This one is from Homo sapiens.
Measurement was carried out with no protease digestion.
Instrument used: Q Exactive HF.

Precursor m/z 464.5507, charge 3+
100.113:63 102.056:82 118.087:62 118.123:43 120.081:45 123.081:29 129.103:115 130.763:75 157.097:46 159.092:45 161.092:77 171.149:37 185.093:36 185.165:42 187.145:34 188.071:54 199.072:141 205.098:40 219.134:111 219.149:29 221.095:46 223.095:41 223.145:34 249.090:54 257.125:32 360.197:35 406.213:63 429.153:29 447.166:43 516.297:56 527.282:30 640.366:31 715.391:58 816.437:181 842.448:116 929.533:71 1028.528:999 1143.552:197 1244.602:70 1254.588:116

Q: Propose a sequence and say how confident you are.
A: M[Oxidation]TDPDEVARRW (prob. 99%)

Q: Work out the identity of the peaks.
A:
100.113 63 none
102.056 82 imm. E
118.087 62 none
118.123 43 none
120.081 45 none
123.081 29 none
129.103 115 none
130.763 75 none
157.097 46 none
159.092 45 imm. W
161.092 77 none
171.149 37 none
185.093 36 b2-CH4SO
185.165 42 none
187.145 34 none
188.071 54 none
199.072 141 none
205.098 40 y1
219.134 111 none
219.149 29 none
221.095 46 a2
223.095 41 none
223.145 34 none
249.090 54 b2
257.125 32 none
360.197 35 none
406.213 63 none
429.153 29 none
447.166 43 none
516.297 56 none
527.282 30 none
640.366 31 none
715.391 58 none
816.437 181 none
842.448 116 none
929.533 71 none
1028.528 999 y8
1143.552 197 y9
1244.602 70 y10
1254.588 116 none

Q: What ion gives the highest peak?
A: Identity of m/z 1028.528: y8 - the last 8 residues (PDEVARRW), charge 1+.